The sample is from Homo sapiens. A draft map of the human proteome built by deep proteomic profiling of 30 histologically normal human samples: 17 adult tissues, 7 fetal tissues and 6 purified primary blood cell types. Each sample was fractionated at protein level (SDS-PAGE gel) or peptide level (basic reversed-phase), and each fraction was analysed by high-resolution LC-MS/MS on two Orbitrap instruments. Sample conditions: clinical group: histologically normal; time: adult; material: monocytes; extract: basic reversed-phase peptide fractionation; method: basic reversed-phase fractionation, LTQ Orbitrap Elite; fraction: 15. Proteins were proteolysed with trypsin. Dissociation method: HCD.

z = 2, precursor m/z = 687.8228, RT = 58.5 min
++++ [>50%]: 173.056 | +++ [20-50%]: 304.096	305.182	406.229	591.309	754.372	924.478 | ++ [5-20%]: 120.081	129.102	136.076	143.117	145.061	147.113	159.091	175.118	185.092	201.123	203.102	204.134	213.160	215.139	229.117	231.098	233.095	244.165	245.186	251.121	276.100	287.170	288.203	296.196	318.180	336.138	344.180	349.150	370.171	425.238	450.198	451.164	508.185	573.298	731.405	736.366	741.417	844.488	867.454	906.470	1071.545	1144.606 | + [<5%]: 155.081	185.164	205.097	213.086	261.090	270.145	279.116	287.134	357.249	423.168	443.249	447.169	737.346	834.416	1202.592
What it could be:
1) [Carbamyl]-EMFGLYGQTTGK (0.99)
Mass error: +1.8 ppm; Intensity explained: 73%; Bonds covered: 10 of 11; Species: Homo sapiens
Matched peaks: {"imm(F)": 120.081, "y1-18": 129.102, "imm(Y)": 136.076, "a1": 145.061, "y1": 147.113, "b1": 173.056, "int TT-18": 185.092, "int TT": 203.102, "y2": 204.134, "int FG": 205.097, "int MF-28": 251.121, "a2": 276.100, "int MF": 279.116, "int GQT": 287.134, "y3-18": 287.170, "b2": 304.096, "y3": 305.182, "int FGL": 318.180, "int MFG": 336.138, "int YGQ": 349.150, "y4": 406.229, "a3": 423.168, "int YGQT": 450.198, "b3": 451.164, "b4": 508.185, "y6-18": 573.298, "y6": 591.309, "y7-18": 736.366, "y7-17": 737.346, "y7": 754.372, "y8": 867.454, "y9-18": 906.470, "y9": 924.478, "y10": 1071.545, "y11": 1202.592}